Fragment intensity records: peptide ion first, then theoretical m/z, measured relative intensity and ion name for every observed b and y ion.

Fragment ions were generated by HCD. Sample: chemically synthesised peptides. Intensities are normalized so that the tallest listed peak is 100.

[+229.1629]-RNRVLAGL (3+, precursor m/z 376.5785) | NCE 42
132.102 100 y(1)
189.123 30 y(2)
193.639 2 b(1)(2+)
314.711 21 y(6)(2+)
328.711 85 b(3)(2+)
371.732 4 y(7)(2+)
378.246 51 b(4)(2+)
386.271 11 b(1)
434.788 32 b(5)(2+)
470.306 11 b(6)(2+)
498.817 2 b(7)(2+)
656.415 4 b(3)
755.484 6 b(4)
868.568 2 b(5)

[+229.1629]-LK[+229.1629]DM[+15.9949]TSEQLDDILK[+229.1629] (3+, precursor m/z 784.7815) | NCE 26
343.254 5 b(1)
350.760 4 b(2)(2+)
376.276 51 y(1)
408.273 100 b(3)(2+)
481.791 5 b(4)(2+)
489.360 60 y(2)
532.315 10 b(5)(2+)
537.324 2 y(7)(2+)
575.831 12 b(6)(2+)
602.444 42 y(3)
640.352 36 b(7)(2+)
704.381 60 b(8)(2+)
717.471 39 y(4)
760.923 66 b(9)(2+)
818.437 58 b(10)(2+)
832.498 44 y(5)
875.950 56 b(11)(2+)
932.492 31 b(12)(2+)
945.582 16 y(6)
989.034 16 b(13)(2+)
1005.545 4 y(13)(2+)
1073.640 6 y(7)
1202.683 2 y(8)
1289.715 3 y(9)
1537.798 3 y(11)

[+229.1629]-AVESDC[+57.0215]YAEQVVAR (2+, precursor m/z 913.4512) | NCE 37
175.119 61 y(1)
246.156 13 y(2)
301.207 100 b(1)
345.224 12 y(3)
400.276 46 b(2)
444.293 10 y(4)
529.318 40 b(3)
572.352 36 y(5)
616.350 11 b(4)
701.394 7 y(6)
731.377 45 b(5)
772.431 10 y(7)
891.408 35 b(6)
935.495 9 y(8)
1054.471 20 b(7)
1095.525 48 y(9)
1125.508 16 b(8)
1210.552 8 y(10)
1254.551 18 b(9)
1297.584 21 y(11)
1382.610 9 b(10)
1426.627 17 y(12)
1481.678 3 b(11)
1525.695 14 y(13)
1580.746 2 b(12)
1651.783 6 b(13)

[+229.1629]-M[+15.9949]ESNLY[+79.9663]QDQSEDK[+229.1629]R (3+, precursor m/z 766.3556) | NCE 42
175.119 28 y(1)
266.692 100 y(2)(2+)
324.206 8 y(3)(2+)
377.206 4 b(1)
388.727 2 y(4)(2+)
432.243 7 y(5)(2+)
496.272 47 y(6)(2+)
506.248 4 b(2)
532.377 34 y(2)
553.786 6 y(7)(2+)
617.815 3 y(8)(2+)
647.404 4 y(3)
707.323 10 b(4)
776.446 2 y(4)
795.872 2 y(10)(2+)
820.407 8 b(5)
852.893 5 y(11)(2+)
863.478 6 y(5)
896.409 5 y(12)(2+)
991.537 8 y(6)
1106.564 6 y(7)
1234.623 4 y(8)
1477.652 2 y(9)

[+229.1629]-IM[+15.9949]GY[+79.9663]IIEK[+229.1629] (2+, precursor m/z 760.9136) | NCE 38
343.254 100 b(1)
376.276 96 y(1)
490.290 15 b(2)
505.318 51 y(2)
547.311 5 b(3)
618.402 33 y(3)
731.486 18 y(4)
790.341 5 b(4)
903.425 5 b(5)
974.516 4 y(5)
1016.509 4 b(6)
1031.538 18 y(6)
1145.552 5 b(7)
1178.573 3 y(7)

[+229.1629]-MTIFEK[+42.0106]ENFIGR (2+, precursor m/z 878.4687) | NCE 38
175.119 51 y(1)
232.140 26 y(2)
345.224 16 y(3)
361.211 100 b(1)
462.258 94 b(2)
492.293 18 y(4)
511.283 12 b(6)(2+)
575.342 61 b(3)
575.804 5 b(7)(2+)
606.336 51 y(5)
632.826 2 b(8)(2+)
706.360 13 b(9)(2+)
722.411 38 b(4)
735.378 11 y(6)
791.413 2 b(11)(2+)
851.453 45 b(5)
905.484 34 y(7)
1021.559 19 b(6)
1034.526 16 y(8)
1150.602 14 b(7)
1181.595 31 y(9)
1264.645 11 b(8)
1294.679 17 y(10)
1395.727 28 y(11)
1411.713 4 b(9)
1581.818 6 b(11)

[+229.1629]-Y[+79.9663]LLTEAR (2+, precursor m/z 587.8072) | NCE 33
175.119 45 y(1)
246.156 100 y(2)
375.199 8 y(3)
473.200 15 b(1)
586.284 12 b(2)
699.368 20 b(3)
702.414 7 y(6)
800.416 10 b(4)
929.458 51 b(5)
1000.495 13 b(6)